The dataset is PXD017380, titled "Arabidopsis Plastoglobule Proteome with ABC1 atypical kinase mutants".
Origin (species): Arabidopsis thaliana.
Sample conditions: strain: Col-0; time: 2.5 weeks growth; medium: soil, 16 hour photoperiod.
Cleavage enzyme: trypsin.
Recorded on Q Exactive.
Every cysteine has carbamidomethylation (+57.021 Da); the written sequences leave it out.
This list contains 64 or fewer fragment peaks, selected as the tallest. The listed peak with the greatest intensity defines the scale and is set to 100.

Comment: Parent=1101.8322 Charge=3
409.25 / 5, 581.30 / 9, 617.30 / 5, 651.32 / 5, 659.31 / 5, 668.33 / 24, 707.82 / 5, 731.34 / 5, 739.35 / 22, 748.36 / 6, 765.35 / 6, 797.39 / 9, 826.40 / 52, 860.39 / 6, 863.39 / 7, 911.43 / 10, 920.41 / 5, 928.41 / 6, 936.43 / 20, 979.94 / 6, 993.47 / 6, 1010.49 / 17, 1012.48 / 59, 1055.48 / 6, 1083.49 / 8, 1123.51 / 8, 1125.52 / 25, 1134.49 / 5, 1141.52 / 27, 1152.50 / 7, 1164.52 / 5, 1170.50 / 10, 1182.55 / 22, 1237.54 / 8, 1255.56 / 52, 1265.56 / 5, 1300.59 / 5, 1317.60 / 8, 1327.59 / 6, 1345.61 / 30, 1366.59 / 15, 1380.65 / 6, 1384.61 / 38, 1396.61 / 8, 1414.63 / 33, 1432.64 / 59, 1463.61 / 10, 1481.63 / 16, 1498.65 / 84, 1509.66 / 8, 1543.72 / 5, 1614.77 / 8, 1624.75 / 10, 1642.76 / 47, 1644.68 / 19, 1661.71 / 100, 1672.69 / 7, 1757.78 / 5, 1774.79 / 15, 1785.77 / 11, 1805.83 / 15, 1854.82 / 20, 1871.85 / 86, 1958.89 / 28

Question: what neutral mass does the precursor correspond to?
The expression (m/z − 1.00728) × 3 evaluates to 3302.475 Da.

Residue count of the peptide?
29 residues long.

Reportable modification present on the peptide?
No.

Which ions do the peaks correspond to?
581.30 y5; 668.33 y6; 826.40 y8; 1012.48 y9; 1141.52 y10; 1255.56 y11; 1384.61 y12; 1498.65 y13; 1661.71 y14; 1774.79 y15; 1871.85 y16; 936.43 y16^2+; 1958.89 y17; 979.94 y17^2+; 797.39 b7; 911.43 b8; 1010.49 b9; 1125.52 b10; 1182.55 b11; 1345.61 b12; 1432.64 b13; 765.35 b14^2+; 1805.83 b16; 1123.51 y10-18; 1366.59 y12-18; 1481.63 y13-17; 1644.68 y14-17; 1757.78 y15-17; 1854.82 y16-17; 993.47 b9-17; 1164.52 b11-18; 1327.59 b12-18; 1414.63 b13-18; 707.82 b13-18^2+; 617.30 internal-PIYNE; 731.34 internal-PIYNEN

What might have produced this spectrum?
1. YVDKYGANVDGYSPIYNENEWSASGDVYK, probability 0.99

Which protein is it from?
Photosystem II 10 kDa polypeptide, chloroplastic (PSBR, P27202), residues 80 to 108.